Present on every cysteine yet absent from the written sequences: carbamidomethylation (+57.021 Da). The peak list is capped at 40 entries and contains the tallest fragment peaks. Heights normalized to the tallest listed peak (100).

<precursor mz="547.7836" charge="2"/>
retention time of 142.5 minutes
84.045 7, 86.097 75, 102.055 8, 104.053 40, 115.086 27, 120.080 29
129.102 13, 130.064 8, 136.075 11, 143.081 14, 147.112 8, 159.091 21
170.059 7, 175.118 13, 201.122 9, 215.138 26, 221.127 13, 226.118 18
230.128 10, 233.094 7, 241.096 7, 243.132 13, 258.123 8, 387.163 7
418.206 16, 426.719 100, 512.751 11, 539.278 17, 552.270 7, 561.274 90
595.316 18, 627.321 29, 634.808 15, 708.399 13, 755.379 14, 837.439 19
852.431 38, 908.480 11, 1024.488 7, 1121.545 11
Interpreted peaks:
mz,ion
175.118,y1+
595.316,y5+
708.399,y6+
837.439,y7+
908.480,y8+
258.123,b2+
387.163,b3+
230.128,a2+
84.045,imm. E-H2O
86.097,imm. L/I
102.055,imm. E
136.075,imm. Y
159.091,imm. W
Rank 1: WAELGTVYR
How sure: 99%
Other contenders: n/a
PTMs: none; Elemental formula: C51H75N13O14; Theoretical neutral mass: 1093.5556 Da; Explained intensity: 27%; Bonds covered: 5 of 8

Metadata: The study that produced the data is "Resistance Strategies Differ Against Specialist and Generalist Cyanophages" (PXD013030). The digestion used trypsin. Spectra were recorded on Q Exactive using HCD fragmentation.